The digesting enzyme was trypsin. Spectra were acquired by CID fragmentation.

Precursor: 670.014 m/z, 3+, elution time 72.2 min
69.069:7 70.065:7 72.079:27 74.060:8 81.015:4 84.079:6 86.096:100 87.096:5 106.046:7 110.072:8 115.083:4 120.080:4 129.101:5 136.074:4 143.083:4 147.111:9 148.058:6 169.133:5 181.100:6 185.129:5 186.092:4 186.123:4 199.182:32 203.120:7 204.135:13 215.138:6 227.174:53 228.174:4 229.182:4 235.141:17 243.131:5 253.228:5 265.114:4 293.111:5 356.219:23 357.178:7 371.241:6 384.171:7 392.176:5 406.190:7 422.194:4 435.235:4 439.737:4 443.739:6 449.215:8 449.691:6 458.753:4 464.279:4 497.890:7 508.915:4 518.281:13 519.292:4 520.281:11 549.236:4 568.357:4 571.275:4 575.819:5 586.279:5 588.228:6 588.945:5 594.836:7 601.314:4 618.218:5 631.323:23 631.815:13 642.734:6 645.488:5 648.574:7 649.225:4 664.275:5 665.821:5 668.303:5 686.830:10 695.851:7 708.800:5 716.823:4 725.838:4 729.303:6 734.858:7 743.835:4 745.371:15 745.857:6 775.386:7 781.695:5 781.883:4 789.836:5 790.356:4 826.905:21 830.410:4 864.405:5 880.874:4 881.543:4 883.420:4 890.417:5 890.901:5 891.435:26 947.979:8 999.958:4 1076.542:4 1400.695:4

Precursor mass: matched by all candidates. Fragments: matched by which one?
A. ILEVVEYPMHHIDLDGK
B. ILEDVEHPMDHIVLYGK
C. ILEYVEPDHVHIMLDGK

The answer is C. Series b and y, matched ions: 8 for A, 8 for B and 12 for C.

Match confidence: 99%
Peak assignments: Imm-P = 70.07, Imm-V = 72.08, y1++ = 74.06, Imm-K-NH3 = 84.08, Imm-L/I = 86.10, Imm-H = 110.07, Imm-Y = 136.07, y1+ = 147.11, y2-H2O+ = 186.12, a2+ = 199.18, y2+ = 204.14, b2+ = 227.17, int EY = 293.11, b3+ = 356.22, int PDHV = 449.22, b4+ = 519.29, y11++ = 631.32, y12-H2O++ = 686.83, y12++ = 695.85, y13++ = 745.37, y14++ = 826.91, y15++ = 891.44, y16++ = 947.98